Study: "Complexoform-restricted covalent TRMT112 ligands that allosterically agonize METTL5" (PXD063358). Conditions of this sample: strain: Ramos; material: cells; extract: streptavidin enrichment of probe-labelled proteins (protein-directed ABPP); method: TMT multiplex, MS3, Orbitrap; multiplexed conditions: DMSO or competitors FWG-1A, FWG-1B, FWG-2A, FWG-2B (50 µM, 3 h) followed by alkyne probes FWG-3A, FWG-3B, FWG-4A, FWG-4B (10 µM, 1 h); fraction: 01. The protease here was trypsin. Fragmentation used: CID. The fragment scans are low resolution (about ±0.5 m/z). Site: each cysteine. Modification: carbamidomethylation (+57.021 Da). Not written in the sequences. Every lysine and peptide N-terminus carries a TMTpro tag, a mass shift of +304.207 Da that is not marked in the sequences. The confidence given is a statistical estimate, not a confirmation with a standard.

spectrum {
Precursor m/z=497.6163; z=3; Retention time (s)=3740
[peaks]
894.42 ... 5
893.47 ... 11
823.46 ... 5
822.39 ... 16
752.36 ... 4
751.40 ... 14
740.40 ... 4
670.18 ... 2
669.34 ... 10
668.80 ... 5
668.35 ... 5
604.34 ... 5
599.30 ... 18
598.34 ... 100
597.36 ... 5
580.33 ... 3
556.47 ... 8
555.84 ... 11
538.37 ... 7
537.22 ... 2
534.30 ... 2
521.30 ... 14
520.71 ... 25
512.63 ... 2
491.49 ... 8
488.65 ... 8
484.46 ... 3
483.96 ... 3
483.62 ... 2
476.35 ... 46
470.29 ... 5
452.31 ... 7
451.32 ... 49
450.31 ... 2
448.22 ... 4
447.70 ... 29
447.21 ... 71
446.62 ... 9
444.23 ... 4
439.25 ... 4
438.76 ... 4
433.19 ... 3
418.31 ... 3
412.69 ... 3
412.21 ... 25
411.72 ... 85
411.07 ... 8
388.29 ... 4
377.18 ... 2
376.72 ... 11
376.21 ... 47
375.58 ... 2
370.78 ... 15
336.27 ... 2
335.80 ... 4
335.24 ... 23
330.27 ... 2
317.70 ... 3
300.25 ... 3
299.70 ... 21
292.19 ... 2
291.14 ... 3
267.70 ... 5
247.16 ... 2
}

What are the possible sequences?
LWM(ox)AAM(ox)K (firm)

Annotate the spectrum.
y1 at 451.32; y2 at 598.34; y2++ at 299.70; y3 at 669.34; y3++ at 335.24; y4 at 740.40; y4++ at 370.78; y5++ at 444.23; y6++ at 537.22; b1 at 418.31; b2 at 604.34; b3 at 751.40; b3++ at 376.21; b4 at 822.39; b4++ at 411.72; b5 at 893.47; b5++ at 447.21; b6++ at 520.71; y2-H2O at 580.33; y1 M+1 at 452.31; y2 M+1 at 599.30; y3 M+1 at 670.18; b3 M+1 at 752.36; b4 M+1 at 823.46; b5 M+1 at 894.42

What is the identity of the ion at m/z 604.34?
m/z 604.34 is labelled b2, which refers to the first 2 residues (LW), charge 1+.

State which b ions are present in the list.
b1, b2, b3, b4, b5 and b6.